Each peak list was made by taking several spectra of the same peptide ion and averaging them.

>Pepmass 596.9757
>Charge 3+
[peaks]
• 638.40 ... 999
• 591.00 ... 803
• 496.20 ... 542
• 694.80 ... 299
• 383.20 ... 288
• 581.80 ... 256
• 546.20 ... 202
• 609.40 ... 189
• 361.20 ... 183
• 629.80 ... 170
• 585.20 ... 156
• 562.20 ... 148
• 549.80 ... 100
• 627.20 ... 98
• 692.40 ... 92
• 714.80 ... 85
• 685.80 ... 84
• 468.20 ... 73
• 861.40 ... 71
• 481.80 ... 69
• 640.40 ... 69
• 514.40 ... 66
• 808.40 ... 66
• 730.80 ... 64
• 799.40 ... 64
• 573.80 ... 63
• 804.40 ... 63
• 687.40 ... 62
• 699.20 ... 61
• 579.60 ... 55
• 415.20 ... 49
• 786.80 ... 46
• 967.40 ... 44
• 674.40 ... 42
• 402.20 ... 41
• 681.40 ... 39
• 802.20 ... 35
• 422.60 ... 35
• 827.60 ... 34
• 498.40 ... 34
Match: ESLAILAETGLENSWR
ID confidence: 99%
Modifications: none | Molecular formula: C78H125N21O27 | Theoretical neutral mass: 1787.9054 Da | Matched intensity: 80% | Backbone bonds with an ion: 10 of 15
Peak assignments:
  638.40 y11++
  591.00 prec-H2O+++
  496.20 b5-H2O
  694.80 y12++
  383.20 b4-H2O
  581.80 y10++
  546.20 y9++
  609.40 b6-H2O
  361.20 y2
  629.80 y11-NH3++ or y11-H2O++
  562.20 y4
  549.80 b11++
  627.20 b6
  714.80 b14++
  685.80 y12-H2O++
  861.40 y7
  481.80 y8++
  514.40 b5
  804.40 y6
  827.60 b8

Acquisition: The biological source of the sample is Danio rerio. Which fragmentation method? CID. MS2 resolution: low (0.5 m/z tolerance).